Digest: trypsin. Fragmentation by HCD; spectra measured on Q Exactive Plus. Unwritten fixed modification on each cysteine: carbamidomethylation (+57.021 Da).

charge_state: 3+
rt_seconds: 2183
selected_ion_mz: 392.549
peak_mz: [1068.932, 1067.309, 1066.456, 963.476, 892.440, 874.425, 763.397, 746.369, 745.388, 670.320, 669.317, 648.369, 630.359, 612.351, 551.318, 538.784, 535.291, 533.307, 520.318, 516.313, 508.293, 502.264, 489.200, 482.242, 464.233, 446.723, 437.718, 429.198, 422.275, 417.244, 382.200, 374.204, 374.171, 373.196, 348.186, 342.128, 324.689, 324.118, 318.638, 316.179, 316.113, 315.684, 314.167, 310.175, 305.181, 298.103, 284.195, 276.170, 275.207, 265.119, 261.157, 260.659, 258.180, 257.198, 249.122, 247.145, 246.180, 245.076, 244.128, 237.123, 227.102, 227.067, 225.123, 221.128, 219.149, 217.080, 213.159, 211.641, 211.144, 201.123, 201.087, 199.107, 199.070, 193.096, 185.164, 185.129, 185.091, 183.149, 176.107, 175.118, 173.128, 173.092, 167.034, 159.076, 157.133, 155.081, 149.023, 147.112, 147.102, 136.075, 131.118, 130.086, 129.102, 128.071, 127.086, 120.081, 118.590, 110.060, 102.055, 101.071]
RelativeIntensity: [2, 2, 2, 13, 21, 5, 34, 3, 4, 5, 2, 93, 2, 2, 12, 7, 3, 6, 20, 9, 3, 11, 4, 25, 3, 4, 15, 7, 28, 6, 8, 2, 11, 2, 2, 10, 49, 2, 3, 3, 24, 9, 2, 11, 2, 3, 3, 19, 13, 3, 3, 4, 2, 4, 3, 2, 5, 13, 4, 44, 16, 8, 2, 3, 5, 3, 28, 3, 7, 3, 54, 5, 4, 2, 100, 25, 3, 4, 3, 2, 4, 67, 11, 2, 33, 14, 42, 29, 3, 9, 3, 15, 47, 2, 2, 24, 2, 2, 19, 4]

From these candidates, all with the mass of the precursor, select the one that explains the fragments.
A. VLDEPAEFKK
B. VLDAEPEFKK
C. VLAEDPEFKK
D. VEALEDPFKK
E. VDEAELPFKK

C, sequence VLAEDPEFKK. The b and y ions that match come to 9 for A, 11 for B, 16 for C, 7 for D and 5 for E.

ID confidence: almost certain
Marked peaks: 185.164: a2; 648.369: y5; 173.092: int. AE-CO; 201.087: int. AE; 324.689: y5^2; 129.102: y1-H2O; 763.397: y6; 157.133: int. LA-CO; 147.112: y1; 422.275: y3; 213.159: b2; 185.129: int. LA; 482.242: y8^2; 120.081: F immonium; 316.113: int. AED; 892.440: y7; 102.055: E immonium; 276.170: int. FK; 227.102: int. PE; 130.086: y1-NH3; 437.718: y7-H2O^2; 275.207: y2; 245.076: int. ED; 963.476: y8; 551.318: y4; 374.171: int. PEF; 502.264: int. PEFK; 342.128: int. EDP; 315.684: y5-H2O^2; 382.200: y6^2; 227.067: int. ED-H2O; 538.784: y9^2; 429.198: int. LAED; 533.307: y4-H2O; 199.107: int. PE-CO; 874.425: y7-H2O; 489.200: int. DPEF; 446.723: y7^2; 745.388: y6-H2O; 257.198: y2-H2O; 746.369: y6-NH3; 298.103: int. AED-H2O; 211.641: y3^2; 316.179: y5-NH3^2; 217.080: int. ED-CO; 284.195: b3; 630.359: y5-H2O; 258.180: y2-NH3; 324.118: int. EDP-H2O; 373.196: y6-H2O^2